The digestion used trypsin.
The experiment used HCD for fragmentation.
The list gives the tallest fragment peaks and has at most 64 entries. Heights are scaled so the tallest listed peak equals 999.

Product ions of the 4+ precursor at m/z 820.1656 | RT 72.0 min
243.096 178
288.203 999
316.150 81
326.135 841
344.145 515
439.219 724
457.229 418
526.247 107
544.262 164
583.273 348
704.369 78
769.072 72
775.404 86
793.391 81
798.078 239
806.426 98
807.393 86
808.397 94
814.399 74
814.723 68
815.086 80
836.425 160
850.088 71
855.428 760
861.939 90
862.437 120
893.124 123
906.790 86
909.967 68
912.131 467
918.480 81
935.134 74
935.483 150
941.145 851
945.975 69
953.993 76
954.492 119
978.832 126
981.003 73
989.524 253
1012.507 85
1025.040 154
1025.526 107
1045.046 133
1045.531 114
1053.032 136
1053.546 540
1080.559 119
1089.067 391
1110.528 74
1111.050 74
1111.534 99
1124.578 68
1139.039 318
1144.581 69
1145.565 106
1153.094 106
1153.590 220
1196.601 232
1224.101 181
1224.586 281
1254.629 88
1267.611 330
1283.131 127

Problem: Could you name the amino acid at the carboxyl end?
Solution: R = arginine.

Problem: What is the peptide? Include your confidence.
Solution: [Acetyl]-AETLSGLGDSGAAGAAALSSASSETGTRRLSDLR (0.99)

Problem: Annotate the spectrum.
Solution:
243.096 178 b2
288.203 999 y2
316.150 81 a3
326.135 841 b3-H2O
344.145 515 b3
439.219 724 b4-H2O
457.229 418 b4
526.247 107 b5-H2O
544.262 164 b5
583.273 348 b6-H2O
704.369 78 ?
769.072 72 y24³⁺
775.404 86 ?
793.391 81 ?
798.078 239 y25³⁺
806.426 98 ?
807.393 86 ?
808.397 94 ?
814.399 74 ?
814.723 68 ?
815.086 80 ?
836.425 160 y26³⁺
850.088 71 ?
855.428 760 y27³⁺
861.939 90 y16²⁺
862.437 120 y16²⁺ iso1
893.124 123 y28³⁺
906.790 86 ?
909.967 68 y17-NH3²⁺
912.131 467 y29³⁺
918.480 81 y17²⁺
935.134 74 ?
935.483 150 ?
941.145 851 y30³⁺
945.975 69 ?
953.993 76 y18²⁺
954.492 119 y18²⁺ iso1
978.832 126 y31³⁺
981.003 73 y19-NH3²⁺
989.524 253 y19²⁺
1012.507 85 y32³⁺
1025.040 154 y20²⁺
1025.526 107 ?
1045.046 133 y21-NH3²⁺
1045.531 114 ?
1053.032 136 ?
1053.546 540 y21²⁺
1080.559 119 y22-NH3²⁺
1089.067 391 y22²⁺
1110.528 74 ?
1111.050 74 ?
1111.534 99 ?
1124.578 68 y23²⁺
1139.039 318 ?
1144.581 69 y24-NH3²⁺
1145.565 106 ?
1153.094 106 y24²⁺
1153.590 220 y24²⁺ iso1
1196.601 232 y25²⁺
1224.101 181 ?
1224.586 281 ?
1254.629 88 ?
1267.611 330 ?
1283.131 127 ?